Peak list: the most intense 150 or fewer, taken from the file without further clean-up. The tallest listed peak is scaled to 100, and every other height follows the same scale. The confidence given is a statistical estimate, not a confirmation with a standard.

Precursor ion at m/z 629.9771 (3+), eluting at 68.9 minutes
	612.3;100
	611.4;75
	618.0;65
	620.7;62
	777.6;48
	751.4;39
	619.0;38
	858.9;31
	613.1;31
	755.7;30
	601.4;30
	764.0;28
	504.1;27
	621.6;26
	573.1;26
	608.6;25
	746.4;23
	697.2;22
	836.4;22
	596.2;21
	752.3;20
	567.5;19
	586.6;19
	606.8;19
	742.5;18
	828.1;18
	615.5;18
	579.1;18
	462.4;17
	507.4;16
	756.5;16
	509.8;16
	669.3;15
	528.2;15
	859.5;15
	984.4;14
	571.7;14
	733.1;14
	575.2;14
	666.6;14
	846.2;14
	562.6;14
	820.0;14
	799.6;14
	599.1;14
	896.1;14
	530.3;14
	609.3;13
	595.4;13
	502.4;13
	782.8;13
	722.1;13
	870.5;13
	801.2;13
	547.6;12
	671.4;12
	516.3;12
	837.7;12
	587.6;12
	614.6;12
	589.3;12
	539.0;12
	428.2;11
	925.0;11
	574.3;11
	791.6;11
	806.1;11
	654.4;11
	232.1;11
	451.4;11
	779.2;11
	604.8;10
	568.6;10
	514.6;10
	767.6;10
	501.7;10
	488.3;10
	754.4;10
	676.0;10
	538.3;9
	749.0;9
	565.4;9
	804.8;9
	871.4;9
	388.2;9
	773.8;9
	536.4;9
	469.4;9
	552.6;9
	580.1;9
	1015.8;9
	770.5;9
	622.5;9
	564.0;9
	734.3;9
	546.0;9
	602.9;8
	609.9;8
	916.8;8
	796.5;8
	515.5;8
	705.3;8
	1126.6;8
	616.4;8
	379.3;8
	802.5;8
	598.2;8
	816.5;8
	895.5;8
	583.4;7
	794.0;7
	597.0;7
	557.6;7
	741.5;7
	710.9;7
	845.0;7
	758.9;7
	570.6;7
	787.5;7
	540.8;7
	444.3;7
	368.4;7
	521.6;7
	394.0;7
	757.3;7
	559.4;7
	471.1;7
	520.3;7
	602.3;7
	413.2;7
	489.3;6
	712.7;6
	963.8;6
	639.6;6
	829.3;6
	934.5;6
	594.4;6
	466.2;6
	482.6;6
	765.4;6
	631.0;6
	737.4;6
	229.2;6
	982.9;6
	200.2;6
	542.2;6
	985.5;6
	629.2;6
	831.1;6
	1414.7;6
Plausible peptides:
  GNPTVEVEVVLEDGAM[+15.9949]GR	fairly confident
Chemical formula: C78H130N22O30S; Monoisotopic mass: 1886.9044 Da; Precursor mass error: +2.7 ppm; Bond coverage: 7 of 17; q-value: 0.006; Stretches of unproven order: G1-N2, P3-E6, E8-L11, E12-D13, G14-A15, G17-R18
Assignments: y2+ = 232.1; y3+ = 379.3; y5+ = 507.4; y11++ = 596.2; b6+ = 598.2; b7+ = 697.2; y7+ = 751.4; y7+ M+1 = 752.3; y16++ = 858.9

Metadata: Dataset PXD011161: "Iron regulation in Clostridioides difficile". Sample: Clostridioides difficile 050-P50-2011. Conditions of this sample: material: cells (cytoplasmic proteome); genotype: wild type; treatment: low iron; dose: 0.2 µM iron; time: exponential growth phase; medium: Clostridium difficile minimal medium (CDMM). Digest: trypsin. Fragment spectra were generated by CID and measured on LTQ Orbitrap Elite. Expect fragment mass errors of up to 0.5 m/z.